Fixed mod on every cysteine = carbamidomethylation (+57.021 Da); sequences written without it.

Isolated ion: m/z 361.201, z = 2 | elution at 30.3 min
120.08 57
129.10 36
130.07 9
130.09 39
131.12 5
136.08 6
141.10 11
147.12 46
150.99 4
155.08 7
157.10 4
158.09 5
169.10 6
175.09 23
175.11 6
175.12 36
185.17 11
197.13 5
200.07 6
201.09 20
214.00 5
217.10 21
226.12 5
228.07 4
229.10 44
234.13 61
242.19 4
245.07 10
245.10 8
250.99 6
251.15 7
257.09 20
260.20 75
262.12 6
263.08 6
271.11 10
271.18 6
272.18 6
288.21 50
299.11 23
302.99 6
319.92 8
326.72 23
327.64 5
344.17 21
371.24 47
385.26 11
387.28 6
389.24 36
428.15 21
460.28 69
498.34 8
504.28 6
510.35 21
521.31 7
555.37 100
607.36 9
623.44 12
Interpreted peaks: 147.12 is y(1)+ | 260.20 is y(2)+ | 389.24 is y(3)+ | 460.28 is y(4)+ | 607.36 is y(5)+ | 262.12 is b(2)+ | 129.10 is y(1)-H2O+ | 130.09 is y(1)-NH3+ | 242.19 is y(2)-H2O+ | 371.24 is y(3)-H2O+ | 245.10 is b(2)-NH3+ | 234.13 is a(2)+ | 120.08 is immonium F
Candidate: NFAELK [very high, 98%]
Mods: none
Elemental formula: C33H52N8O10
Calculated monoisotopic mass: 720.3806 Da
Explained intensity: 44%
Measured neutral mass: 720.387 Da
Order taken from the database: none

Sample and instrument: The sample was sourced from Homo sapiens. Protease used: trypsin. Ions fragmented via HCD.